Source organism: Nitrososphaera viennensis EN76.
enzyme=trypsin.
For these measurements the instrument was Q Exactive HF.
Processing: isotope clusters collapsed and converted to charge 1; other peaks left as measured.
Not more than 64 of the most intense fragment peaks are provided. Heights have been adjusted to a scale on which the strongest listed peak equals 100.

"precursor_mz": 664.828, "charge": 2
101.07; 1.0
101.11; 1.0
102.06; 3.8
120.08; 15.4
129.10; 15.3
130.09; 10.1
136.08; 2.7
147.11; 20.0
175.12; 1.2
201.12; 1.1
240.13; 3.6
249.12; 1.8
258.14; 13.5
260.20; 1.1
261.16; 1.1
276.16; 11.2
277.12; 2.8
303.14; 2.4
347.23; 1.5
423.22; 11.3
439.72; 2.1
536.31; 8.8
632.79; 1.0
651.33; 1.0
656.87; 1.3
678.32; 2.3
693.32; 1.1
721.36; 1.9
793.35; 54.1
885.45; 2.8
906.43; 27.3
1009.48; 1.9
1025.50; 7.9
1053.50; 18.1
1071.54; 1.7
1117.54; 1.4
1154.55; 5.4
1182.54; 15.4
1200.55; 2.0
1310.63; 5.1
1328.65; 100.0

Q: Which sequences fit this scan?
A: YRETQDIFEK [99%]

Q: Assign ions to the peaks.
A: 147.11: y1; 276.16: y2; 423.22: y3; 536.31: y4; 651.33: y5; 1009.48: y8; 678.32: b5; 793.35: b6; 906.43: b7; 1053.50: b8; 1182.54: b9; 129.10: y1-18; 130.09: y1-17; 258.14: y2-18; 303.14: b2-17; 1025.50: a8; 1154.55: a9; 1328.65: p; 249.12: int(FE-28); 261.16: int(IF); 277.12: int(FE); 101.07: imm Q; 101.11: imm K; 102.06: imm E; 120.08: imm F; 136.08: imm Y